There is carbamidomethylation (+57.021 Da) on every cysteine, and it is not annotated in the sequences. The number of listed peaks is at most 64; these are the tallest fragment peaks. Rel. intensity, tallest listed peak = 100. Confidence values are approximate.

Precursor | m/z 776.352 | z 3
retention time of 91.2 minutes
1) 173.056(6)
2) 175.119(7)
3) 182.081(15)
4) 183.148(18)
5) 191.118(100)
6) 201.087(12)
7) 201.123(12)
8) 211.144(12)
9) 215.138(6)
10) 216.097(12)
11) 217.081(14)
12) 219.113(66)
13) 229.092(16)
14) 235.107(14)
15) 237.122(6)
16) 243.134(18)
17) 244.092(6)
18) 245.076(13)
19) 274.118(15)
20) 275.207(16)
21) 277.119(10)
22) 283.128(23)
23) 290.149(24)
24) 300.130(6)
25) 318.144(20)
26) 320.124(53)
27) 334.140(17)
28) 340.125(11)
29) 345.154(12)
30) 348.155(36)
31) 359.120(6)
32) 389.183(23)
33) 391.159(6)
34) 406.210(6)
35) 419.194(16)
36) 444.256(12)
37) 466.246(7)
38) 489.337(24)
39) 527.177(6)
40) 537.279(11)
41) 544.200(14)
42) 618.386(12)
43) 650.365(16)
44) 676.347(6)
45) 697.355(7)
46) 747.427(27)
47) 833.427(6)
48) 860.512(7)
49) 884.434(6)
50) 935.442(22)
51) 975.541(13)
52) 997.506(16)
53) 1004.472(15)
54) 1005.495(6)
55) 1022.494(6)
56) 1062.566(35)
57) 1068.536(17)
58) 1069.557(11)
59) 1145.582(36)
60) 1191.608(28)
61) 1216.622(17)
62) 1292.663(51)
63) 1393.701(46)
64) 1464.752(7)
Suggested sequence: GDFADENNATTESDIEETLKK, 0.99
PTMs: none
Elemental formula: C96H151N25O42
Theoretical neutral mass: 2326.0448 Da
Bonds covered: 14 of 20
Precursor neutral mass: 2326.034 Da
Stretches of unproven order: G1-D2, D5-N8, T18-L19
Identified fragments: {"173.056": "b2", "275.207": "y2", "300.130": "internal-NNA", "320.124": "b3", "334.140": "internal-DFA", "359.120": "internal-DEN", "391.159": "b4", "489.337": "y4", "618.386": "y5", "697.355": "y12 2+", "747.427": "y6", "860.512": "y7", "975.541": "y8", "1004.472": "y18 2+", "1062.566": "y9", "1191.608": "y10", "1292.663": "y11", "1393.701": "y12", "1464.752": "y13"}

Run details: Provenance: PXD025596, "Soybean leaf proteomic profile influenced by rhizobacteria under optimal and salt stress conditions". The sample was sourced from Glycine max. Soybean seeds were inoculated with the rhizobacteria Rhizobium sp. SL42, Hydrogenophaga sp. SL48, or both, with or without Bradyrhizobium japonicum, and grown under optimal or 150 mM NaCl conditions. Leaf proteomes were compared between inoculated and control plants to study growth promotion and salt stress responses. Recorded for this sample: material: leaf; setting: growth chamber, vermiculite; time: 28 days after planting. Protease: trypsin. Instrument used: Q Exactive HF.